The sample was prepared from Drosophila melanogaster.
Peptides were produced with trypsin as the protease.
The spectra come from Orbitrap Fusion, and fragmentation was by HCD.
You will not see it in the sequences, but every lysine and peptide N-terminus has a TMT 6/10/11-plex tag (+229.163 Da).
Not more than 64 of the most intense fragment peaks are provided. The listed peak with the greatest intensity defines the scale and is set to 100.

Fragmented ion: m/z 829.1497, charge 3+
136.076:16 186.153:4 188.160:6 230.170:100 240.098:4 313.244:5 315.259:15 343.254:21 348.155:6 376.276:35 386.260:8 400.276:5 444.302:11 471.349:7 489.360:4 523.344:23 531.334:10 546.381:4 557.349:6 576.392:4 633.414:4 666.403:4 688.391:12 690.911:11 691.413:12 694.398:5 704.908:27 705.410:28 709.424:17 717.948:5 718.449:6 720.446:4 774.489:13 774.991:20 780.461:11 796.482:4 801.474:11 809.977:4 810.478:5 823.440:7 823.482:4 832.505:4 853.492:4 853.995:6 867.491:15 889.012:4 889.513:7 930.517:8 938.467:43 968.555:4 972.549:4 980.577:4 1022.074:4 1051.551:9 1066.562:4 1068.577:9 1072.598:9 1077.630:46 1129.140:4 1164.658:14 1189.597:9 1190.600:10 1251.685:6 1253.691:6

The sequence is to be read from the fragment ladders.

With a charge of 3+, the precursor at m/z 829.1497 amounts to 2484.427 Da as a neutral molecule.

Beginning at water plus a proton (19.018), read the y ions from the C-terminus:
y1 376.276: +357.258 = K(+229.16)
y2 523.344: +147.068 = F
y3 709.424: +186.080 = W
y4 780.461: +71.037 = A
y5 867.491: +87.030 = S
y6 980.577: +113.086 = L/I
y7 1077.630: +97.053 = P
From the final y ion to the full peptide (MH+): 1407.80 = a gap, left open

For the b series, read from the N-terminus and start from a proton (1.007):
b1 343.254: +342.247 = L/I with the terminal +229.16
b2 444.302: +101.048 = T
b3 531.334: +87.032 = S
b4 694.398: +163.064 = Y
b5 823.440: +129.042 = E
b6 938.467: +115.027 = D
b7 1051.551: +113.084 = L/I

Given the precursor mass, the b ion at 1051.551 and the y ion at 1077.630 break bonds that are 357.26 apart: K(+229.16)

This spectrum was matched to LTSYEDLKPLSAWFK, which has a computed mass of 2484.424 Da. The ladders do not distinguish L from I.

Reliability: very strong
Marked peaks:
136.076: immonium Y
230.170: intact tag
315.259: a1
343.254: b1
376.276: y1
444.302: b2
471.349: internal LK
523.344: y2
531.334: b3
666.403: a4
691.413: y3-H2O
694.398: b4
704.908: b8++
705.410: b8++ isotope
709.424: y3
717.948: y8++
718.449: y8++ isotope
774.489: y9++
774.991: y9++ isotope
780.461: y4
809.977: b10++
810.478: b10++ isotope
823.440: b5
853.492: b11++
853.995: b11++ isotope
867.491: y5
889.012: b12++
889.513: b12++ isotope
938.467: b6
980.577: y6
1051.551: b7
1077.630: y7